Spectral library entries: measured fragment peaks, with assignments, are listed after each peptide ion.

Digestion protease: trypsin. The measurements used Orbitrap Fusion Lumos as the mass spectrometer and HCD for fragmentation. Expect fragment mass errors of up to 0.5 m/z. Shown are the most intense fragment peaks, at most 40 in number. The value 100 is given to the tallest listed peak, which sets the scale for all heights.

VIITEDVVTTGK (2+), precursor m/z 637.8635
185.2, 84 <a2>
186.1, 9
187.1, 8
197.1, 6
204.2, 6 <y2>
213.2, 53 <b2>
215.1, 8
305.2, 12 <y3>
326.2, 10 <b3>
344.0, 6
346.2, 6
406.3, 32 <y4>
415.3, 5
427.2, 5 <b4>
445.2, 12
446.1, 6
459.2, 5
505.3, 22 <y5>
531.6, 6
540.4, 4
544.3, 8
558.3, 10
604.4, 14 <y6>
605.3, 6 <y6 13C>
627.3, 6
628.4, 5
657.3, 5
699.5, 10
719.4, 19 <y7>
720.4, 8 <y7 13C>
848.5, 43 <y8>
849.5, 13 <y8 13C>
931.5, 5 <y9-H2O>
949.5, 99 <y9>
950.5, 34 <y9 13C>
1044.6, 6 <y10-H2O>
1062.6, 100 <y10>
1063.6, 52 <y10 13C>
1064.4, 6
1175.7, 7 <y11>
Assignment confidence: very high, 99%